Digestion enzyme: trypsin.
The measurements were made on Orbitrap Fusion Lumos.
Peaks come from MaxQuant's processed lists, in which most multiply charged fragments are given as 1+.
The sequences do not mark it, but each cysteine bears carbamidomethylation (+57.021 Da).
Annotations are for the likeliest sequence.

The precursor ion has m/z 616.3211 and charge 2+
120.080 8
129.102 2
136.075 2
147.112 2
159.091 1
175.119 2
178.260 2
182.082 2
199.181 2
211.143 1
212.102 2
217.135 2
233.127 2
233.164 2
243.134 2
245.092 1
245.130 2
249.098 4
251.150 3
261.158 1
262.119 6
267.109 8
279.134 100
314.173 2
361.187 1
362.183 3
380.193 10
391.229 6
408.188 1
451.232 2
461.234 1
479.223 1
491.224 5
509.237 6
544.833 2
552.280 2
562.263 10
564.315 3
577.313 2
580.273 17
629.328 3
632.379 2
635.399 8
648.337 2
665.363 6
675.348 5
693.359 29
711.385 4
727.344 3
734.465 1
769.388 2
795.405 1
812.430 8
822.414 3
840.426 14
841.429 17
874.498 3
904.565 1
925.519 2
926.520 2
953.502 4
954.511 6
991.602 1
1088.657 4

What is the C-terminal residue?
Tyrosine (Y).

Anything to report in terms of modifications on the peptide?
No, none to report.

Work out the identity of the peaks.
y1 +Y: 182.082
y2 +P: 279.134
b2 +EH: 267.109
b3 +L: 380.193
b4 +E: 509.237
b5 +A: 580.273
b6 +L: 693.359
b7 +F: 840.426
b8 +L: 953.502
b2-H2O: 249.098
b3-H2O: 362.183
b4-H2O: 491.224
b5-H2O: 562.263
b6-H2O: 675.348
b7-H2O: 822.414
a5: 552.280
a6: 665.363
a7: 812.430
a8: 925.519
internal-LP: 211.143
internal-LF-CO: 233.164
internal-LE: 243.134
internal-HL: 251.150
internal-LF: 261.158
internal-LEA: 314.173
internal-HLEA: 451.232
imm F: 120.080
imm Y: 136.075
a8 isotope: 926.520

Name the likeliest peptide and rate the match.
1. EHLEALFLPY | secure, 99%